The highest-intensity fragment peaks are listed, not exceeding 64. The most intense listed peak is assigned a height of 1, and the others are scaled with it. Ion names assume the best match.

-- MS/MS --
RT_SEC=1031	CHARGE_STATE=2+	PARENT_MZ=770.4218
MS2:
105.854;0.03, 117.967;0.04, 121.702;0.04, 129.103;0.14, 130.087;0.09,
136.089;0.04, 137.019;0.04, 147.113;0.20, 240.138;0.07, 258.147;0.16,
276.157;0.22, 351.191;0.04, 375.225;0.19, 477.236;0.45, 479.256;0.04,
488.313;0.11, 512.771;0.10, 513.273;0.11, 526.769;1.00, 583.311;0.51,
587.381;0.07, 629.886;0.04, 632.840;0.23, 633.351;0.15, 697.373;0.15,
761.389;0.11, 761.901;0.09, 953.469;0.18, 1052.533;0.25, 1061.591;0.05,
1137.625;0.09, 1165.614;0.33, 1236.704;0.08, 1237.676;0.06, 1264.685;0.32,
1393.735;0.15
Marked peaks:
y1-18	129.103
y1-17	130.087
y1	147.113
y2-18	258.147
y2	276.157
b3	351.191
y3	375.225
b8(2+)	477.236
b4	479.256
y4	488.313
b9(2+)	526.769
b10(2+)	583.311
y5	587.381
b11(2+)	632.840
b12(2+)	697.373
parent-17(2+)	761.901
b8	953.469
b9	1052.533
y9	1061.591
a10	1137.625
b10	1165.614
b11	1264.685
b12	1393.735
Ranked matches:
#1 GHRQPFTEVIVEK | high
Elemental formula: C69H110N20O20
Calculated monoisotopic mass: 1538.8205 Da
Intensity explained: 85%
Backbone bonds with an ion: 7 of 12

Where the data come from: The biological source of the sample is Desulfofundulus sp. TPOSR. Recorded for this sample: strain: TPOSR (DSM 110707); genome: GCF_011393055.1; material: cells; treatment: lactate (20 mM) as electron donor; time: mid-exponential phase. The protease used was trypsin. Fragmentation: HCD; instrument: Orbitrap Exploris 480.